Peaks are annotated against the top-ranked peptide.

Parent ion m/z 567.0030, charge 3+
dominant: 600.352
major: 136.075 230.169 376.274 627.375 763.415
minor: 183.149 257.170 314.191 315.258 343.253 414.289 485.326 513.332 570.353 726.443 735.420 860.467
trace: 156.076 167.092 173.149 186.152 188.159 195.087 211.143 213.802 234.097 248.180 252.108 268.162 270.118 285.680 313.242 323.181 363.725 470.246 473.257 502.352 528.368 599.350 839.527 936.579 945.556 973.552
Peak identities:
136.075: imm(Y)
167.092: GH-CO internal
183.149: PL-CO internal
195.087: GH internal
211.143: PL internal
230.169: cleaved tag
252.108: GGH internal
257.170: y2++
285.680: y3++
314.191: y4++
315.258: a1
343.253: b1
363.725: y5++
376.274: y1
414.289: b2
485.326: b3
513.332: y2
570.353: y3
600.352: b4
627.375: y4
726.443: y5
735.420: a5
763.415: b5
839.527: y6
860.467: b6
936.579: y7
945.556: a7
973.552: b7
Call: (tmt)-IAADYPLVGGHK(tmt) [secure]
Intensity explained: 94%; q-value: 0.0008; Observed mass: 1697.987 Da; Stretches of unproven order: none

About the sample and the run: Digest: trypsin. Instrument used: Q Exactive HF. The peak lists were processed by MaxQuant, which moves fragments of known charge to their 1+ m/z.